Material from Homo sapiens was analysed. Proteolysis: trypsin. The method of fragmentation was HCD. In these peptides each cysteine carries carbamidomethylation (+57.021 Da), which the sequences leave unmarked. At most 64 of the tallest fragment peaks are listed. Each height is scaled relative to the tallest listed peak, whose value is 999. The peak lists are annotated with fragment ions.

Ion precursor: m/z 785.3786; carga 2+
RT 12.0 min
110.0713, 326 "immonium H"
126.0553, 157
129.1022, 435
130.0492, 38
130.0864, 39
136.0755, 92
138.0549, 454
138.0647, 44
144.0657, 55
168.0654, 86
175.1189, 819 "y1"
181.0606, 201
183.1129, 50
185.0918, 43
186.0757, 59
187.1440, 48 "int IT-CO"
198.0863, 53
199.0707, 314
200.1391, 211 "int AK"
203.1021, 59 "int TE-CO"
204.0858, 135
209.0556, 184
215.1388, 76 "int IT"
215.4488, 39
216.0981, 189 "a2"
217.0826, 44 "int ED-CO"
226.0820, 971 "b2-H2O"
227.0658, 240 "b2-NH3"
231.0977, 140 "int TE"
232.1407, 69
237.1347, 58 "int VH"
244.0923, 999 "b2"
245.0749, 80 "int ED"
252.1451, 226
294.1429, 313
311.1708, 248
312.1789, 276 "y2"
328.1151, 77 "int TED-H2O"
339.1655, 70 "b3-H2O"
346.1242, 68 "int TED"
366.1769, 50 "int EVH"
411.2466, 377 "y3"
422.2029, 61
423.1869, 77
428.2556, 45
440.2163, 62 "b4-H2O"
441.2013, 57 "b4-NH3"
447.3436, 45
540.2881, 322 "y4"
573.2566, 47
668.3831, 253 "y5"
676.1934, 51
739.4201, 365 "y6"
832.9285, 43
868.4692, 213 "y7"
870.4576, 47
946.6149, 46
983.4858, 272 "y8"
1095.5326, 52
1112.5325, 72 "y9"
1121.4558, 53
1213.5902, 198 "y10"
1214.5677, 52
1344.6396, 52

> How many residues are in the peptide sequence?
The peptide is 13 residues long.

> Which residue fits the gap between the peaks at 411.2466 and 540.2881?
Measured gap 129.0415 versus residue mass 129.0426: a match to glutamate (E).

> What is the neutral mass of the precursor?
(m/z − 1.00728) × 2 = 1568.743 Da.

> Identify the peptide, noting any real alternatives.
1. ENITEDEAKEVHR - very high, 99%

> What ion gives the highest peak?
What appears at m/z 244.0923 is b2, namely the first 2 residues (EN), charge 1+.